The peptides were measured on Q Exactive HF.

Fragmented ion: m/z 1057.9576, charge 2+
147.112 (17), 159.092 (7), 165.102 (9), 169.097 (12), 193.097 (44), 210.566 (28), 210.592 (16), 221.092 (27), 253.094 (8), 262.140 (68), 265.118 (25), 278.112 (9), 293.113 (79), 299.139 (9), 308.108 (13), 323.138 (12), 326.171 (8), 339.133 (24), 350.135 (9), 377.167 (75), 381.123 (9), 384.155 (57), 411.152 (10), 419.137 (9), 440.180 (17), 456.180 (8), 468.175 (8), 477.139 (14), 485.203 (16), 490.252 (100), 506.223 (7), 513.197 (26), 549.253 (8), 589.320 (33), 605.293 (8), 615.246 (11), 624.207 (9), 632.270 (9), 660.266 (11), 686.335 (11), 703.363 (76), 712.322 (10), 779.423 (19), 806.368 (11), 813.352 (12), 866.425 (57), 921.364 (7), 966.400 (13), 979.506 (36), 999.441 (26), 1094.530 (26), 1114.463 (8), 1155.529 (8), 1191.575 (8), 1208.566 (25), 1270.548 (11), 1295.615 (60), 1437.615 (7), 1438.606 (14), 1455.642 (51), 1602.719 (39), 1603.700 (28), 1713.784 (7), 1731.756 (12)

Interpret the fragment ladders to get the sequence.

The precursor sits at m/z 1057.9576 with charge 2+, so the neutral mass is 2113.901 Da.

y ladder, read from the C-terminal end, beginning with water plus a proton (19.018):
y1 147.112: +128.094 = K
y2 262.140: +115.028 = D
y3 377.167: +115.027 = D
y4 490.252: +113.085 = L/I
y5 589.320: +99.068 = V
y6 703.363: +114.043 = N
y7 866.425: +163.062 = Y
y8 979.506: +113.081 = L/I
y9 1094.530: +115.024 = D
y10 1208.566: +114.036 = N
y11 1295.615: +87.049 = S
y12 1455.642: +160.027 = C(+57.02)
y13 1602.719: +147.077 = F
y14 1731.756: +129.037 = E
Subtract the last y ion from the whole peptide (MH+): 383.15 = a gap of unknown composition

Here is the b series, read from the N-terminus and starting from a proton (1.007):
b2 221.092: +220.085 = a gap, perhaps G + Y
b3 384.155: +163.063 = Y
b4 513.197: +129.042 = E
b5 660.266: +147.069 = F

Reading, N- to C-terminus: [gap 220.085]YEFC[Carbamidomethyl]SNDLYNVLDDK (unresolved stretches are given as masses). L is written for L/I.

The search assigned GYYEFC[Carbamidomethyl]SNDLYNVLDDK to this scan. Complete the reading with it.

220.085: GY, 220.085 by calculation
Whole peptide: calculated 2113.894 Da, measured 2113.901.

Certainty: 99%
Fragment annotation:
- 147.112: y1
- 262.140: y2
- 377.167: y3
- 490.252: y4
- 589.320: y5
- 703.363: y6
- 866.425: y7
- 979.506: y8
- 1094.530: y9
- 1208.566: y10
- 1295.615: y11
- 1455.642: y12
- 1602.719: y13
- 1731.756: y14
- 221.092: b2
- 384.155: b3
- 513.197: b4
- 660.266: b5
- 686.335: y6-NH3
- 1437.615: y12-H2O
- 1438.606: y12-NH3
- 193.097: a2
- 485.203: a4
- 632.270: a5
- 265.118: internal YE-CO
- 278.112: internal YN
- 293.113: internal YE
- 308.108: internal FC[Carbamidomethyl]
- 440.180: internal YEF
- 456.180: internal YYE
- 477.139: internal C[Carbamidomethyl]SND
- 506.223: internal NDLY
- 1603.700: y13 M+1